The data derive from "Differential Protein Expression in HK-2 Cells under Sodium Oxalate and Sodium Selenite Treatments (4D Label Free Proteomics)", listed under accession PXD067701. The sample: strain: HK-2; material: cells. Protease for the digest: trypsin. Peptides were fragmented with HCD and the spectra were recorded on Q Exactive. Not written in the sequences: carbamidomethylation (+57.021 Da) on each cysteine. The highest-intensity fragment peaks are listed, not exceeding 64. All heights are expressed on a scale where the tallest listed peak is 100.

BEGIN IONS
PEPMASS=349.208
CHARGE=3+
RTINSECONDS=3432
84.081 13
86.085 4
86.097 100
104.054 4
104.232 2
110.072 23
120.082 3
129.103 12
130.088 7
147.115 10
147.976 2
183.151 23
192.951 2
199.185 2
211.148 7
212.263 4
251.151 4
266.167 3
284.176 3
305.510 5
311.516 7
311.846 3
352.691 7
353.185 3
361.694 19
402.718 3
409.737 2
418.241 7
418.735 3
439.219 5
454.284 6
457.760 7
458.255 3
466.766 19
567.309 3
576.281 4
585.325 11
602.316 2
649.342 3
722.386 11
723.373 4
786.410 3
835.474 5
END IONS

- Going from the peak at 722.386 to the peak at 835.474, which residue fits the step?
  The spacing comes out at 113.088. That corresponds to leucine or isoleucine (L/I), residue mass 113.084.

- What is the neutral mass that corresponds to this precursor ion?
  It comes to 1044.602 Da, via (m/z − 1.00728) × 3.

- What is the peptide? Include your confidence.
  LPLHMGLHK
Chance of being right: 99%
Could also be: none

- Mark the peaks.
  147.115 y1, 284.176 y2, 454.284 y4, 585.325 y5, 722.386 y6, 361.694 y6^2, 835.474 y7, 418.241 y7^2, 466.766 y8^2, 311.516 y8^3, 211.148 b2, 129.103 y1-H2O, 130.088 y1-NH3, 266.167 y2-H2O, 353.185 y6-NH3^2, 458.255 y8-NH3^2, 183.151 a2, 439.219 internal-LHMG, 84.081 immonium K-NH3, 86.097 immonium L/I, 104.054 immonium M, 110.072 immonium H